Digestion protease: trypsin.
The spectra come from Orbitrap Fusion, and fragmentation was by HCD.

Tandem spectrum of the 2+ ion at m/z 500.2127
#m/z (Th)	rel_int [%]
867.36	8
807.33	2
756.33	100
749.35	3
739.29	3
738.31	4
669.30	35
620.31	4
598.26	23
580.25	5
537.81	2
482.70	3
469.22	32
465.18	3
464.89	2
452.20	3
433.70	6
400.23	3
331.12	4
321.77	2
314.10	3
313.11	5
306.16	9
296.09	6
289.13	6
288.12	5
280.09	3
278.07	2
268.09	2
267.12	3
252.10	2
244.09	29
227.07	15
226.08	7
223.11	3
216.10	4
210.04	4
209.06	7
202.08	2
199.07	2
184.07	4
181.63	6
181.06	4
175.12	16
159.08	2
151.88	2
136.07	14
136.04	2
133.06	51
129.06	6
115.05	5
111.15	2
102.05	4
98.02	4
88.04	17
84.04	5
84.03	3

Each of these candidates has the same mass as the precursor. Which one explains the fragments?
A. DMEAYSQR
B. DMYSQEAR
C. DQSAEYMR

The answer is DQSAEYMR, option C.

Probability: 99%
Fragment ions:
Imm-E-H2O 84.04
a1 88.04
Imm-E 102.05
Imm-Y 136.07
int. SA 159.08
y1 175.12
a2 216.10
b2-H2O 226.08
b2-NH3 227.07
b2 244.09
int. SAE 288.12
y2-NH3 289.13
y2 306.16
b3-H2O 313.11
b3-NH3 314.10
b3 331.12
y7-H2O^2 433.70
y3-NH3 452.20
y3 469.22
y4-H2O 580.25
y4 598.26
y5 669.30
y6-H2O 738.31
y6 756.33
y7-NH3 867.36